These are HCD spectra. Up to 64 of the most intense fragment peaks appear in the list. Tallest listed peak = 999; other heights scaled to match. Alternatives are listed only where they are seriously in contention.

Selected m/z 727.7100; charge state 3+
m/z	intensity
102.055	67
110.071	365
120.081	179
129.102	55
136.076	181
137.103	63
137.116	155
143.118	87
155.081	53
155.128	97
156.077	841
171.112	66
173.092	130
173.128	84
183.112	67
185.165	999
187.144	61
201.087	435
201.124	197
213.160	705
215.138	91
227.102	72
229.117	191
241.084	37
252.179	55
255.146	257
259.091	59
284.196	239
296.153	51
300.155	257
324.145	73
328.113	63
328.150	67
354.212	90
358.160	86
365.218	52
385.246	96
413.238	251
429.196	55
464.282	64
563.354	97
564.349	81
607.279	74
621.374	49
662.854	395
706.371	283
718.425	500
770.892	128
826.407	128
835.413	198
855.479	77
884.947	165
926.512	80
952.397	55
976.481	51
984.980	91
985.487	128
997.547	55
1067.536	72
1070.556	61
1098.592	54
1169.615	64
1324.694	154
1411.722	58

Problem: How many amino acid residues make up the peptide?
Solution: 21 residues.

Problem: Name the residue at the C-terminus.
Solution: Histidine, H.

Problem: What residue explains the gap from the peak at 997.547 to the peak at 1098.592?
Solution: Difference 101.045, in line with threonine (T) (residue mass 101.048).

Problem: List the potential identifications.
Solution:
- LVAEVEESPETAAHPGPIVVH, firm

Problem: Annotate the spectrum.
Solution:
102.055 → Imm-E
110.071 → Imm-H
143.118 → int. VA-CO
155.081 → int. PG
156.077 → y(1)
171.112 → int. VA
173.092 → int. TA
185.165 → a(2)
201.087 → int. AE
201.124 → int. EV-CO
213.160 → b(2)
227.102 → int. PE
229.117 → int. EV
255.146 → y(2)
259.091 → int. EE
284.196 → b(3)
300.155 → int. VAE
328.150 → int. PET
354.212 → y(3)
358.160 → int. EVE
365.218 → int. PGPI
385.246 → a(4)
413.238 → b(4)
429.196 → int. AEVE
464.282 → int. PGPIV
563.354 → int. PGPIVV
564.349 → y(5)
607.279 → int. PETAAH
621.374 → y(6)
662.854 → y(13)++
706.371 → y(14)++
718.425 → y(7)
770.892 → y(15)++
826.407 → y(16)-H2O++
835.413 → y(16)++
855.479 → y(8)
884.947 → y(17)++
926.512 → y(9)
984.980 → y(19)++
985.487 → y(19)++ isotope
997.547 → y(10)
1098.592 → y(11)
1324.694 → y(13)
1411.722 → y(14)

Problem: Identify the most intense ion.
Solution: The ion a(2) gives the peak at m/z 185.165; it corresponds to the first 2 residues (LV), charge 1+, minus CO.

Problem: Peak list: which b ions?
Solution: b2, b3 and b4.